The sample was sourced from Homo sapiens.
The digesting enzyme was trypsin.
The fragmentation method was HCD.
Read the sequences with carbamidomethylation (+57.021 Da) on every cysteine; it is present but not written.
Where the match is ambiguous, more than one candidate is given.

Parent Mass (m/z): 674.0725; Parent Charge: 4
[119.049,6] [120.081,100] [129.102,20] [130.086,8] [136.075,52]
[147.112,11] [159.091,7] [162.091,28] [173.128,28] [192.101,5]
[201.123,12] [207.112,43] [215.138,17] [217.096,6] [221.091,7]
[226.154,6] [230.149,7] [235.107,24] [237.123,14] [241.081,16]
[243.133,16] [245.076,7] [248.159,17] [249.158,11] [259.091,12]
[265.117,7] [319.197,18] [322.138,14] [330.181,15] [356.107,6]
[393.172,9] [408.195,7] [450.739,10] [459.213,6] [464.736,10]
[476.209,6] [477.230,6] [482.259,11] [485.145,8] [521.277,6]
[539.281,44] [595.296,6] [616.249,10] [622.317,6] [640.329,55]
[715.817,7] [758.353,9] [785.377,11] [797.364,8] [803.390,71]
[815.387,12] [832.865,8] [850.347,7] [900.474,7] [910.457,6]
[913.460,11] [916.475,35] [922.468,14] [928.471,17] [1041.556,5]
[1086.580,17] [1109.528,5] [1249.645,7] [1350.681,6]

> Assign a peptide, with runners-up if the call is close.
FSIEEEDPKMHTYGIIYTGYATK
Posterior probability: 0.99
Competing matches: none

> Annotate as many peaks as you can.
120.081 → immonium F
129.102 → y1-H2O+
130.086 → y1-NH3+
136.075 → immonium Y
147.112 → y1+
173.128 → internal-SI-CO
201.123 → internal-SI
207.112 → a2+
215.138 → internal-IE-CO
217.096 → b2-H2O+
221.091 → internal-YG
226.154 → internal-PK
230.149 → y2-H2O+
235.107 → b2+
237.123 → internal-TY-CO
241.081 → internal-EE-H2O
243.133 → internal-IE
245.076 → internal-ED
248.159 → y2+
259.091 → internal-EE
265.117 → internal-TY
319.197 → y3+
322.138 → internal-TYG
330.181 → b3-H2O+
477.230 → b4+
482.259 → y4+
539.281 → y5+
595.296 → internal-PKMHT
622.317 → y6-H2O+
640.329 → y6+
785.377 → y7-H2O+
803.390 → y7+
832.865 → b14++
850.347 → b7+
913.460 → y16-H2O++
916.475 → y8+
922.468 → y16++
1086.580 → y10+
1249.645 → y11+
1350.681 → y12+